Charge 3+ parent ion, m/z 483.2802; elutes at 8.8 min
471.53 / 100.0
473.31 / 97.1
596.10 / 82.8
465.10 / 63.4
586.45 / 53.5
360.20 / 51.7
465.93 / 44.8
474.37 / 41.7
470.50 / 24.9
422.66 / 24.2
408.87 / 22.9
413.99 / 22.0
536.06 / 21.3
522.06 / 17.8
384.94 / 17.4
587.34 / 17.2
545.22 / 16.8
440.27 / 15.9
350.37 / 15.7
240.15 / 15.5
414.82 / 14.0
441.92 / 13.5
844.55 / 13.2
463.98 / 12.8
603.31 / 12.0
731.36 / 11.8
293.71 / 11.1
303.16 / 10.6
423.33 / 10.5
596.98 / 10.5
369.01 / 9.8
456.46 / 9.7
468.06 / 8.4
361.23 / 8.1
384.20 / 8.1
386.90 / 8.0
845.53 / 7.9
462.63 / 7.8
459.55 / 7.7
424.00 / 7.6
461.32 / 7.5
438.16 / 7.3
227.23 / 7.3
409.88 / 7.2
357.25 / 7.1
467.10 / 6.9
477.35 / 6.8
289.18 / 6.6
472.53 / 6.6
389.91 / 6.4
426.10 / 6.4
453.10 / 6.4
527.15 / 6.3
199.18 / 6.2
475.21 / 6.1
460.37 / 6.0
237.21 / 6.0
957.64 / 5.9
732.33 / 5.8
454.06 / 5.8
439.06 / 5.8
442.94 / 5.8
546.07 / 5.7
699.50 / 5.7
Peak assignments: 289.18 y2 | 360.20 y3 | 473.31 y4 | 237.21 y4²⁺ | 586.45 y5 | 293.71 y5²⁺ | 699.50 y6 | 350.37 y6²⁺ | 471.53 y8²⁺ | 596.10 y10²⁺ | 240.15 b2-H2O | 603.31 b5-H2O | 731.36 b6-H2O | 844.55 b7-H2O | 957.64 b8-H2O | 536.06 b9-H2O²⁺ | 545.22 b9²⁺ or y9²⁺ | 361.23 y3 M+1 | 474.37 y4 M+1 | 587.34 y5 M+1 | 732.33 b6-H2O M+1 | 845.53 b7-H2O M+1
Sequence: EKTFDKILIANR - 0.99
Modified residues: none; Theoretical neutral mass: 1446.8195 Da; Bonds covered: 7 of 11; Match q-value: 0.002; Species: Mus musculus; Measured neutral mass: 1446.819 Da

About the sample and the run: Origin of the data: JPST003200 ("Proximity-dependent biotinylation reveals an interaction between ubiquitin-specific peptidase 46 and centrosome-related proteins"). The sample was taken from Mus musculus. The sample: strain: Neuro2a; material: cells; treatment: biotin; extract: streptavidin pull-down, SDS-PAGE gel slice, in-gel trypsin digest; method: nanoLC C18, LTQ-Orbitrap Velos Pro, data-dependent CID. The sample was digested using trypsin. Fragments were measured at unit resolution, so match them within 0.5 m/z.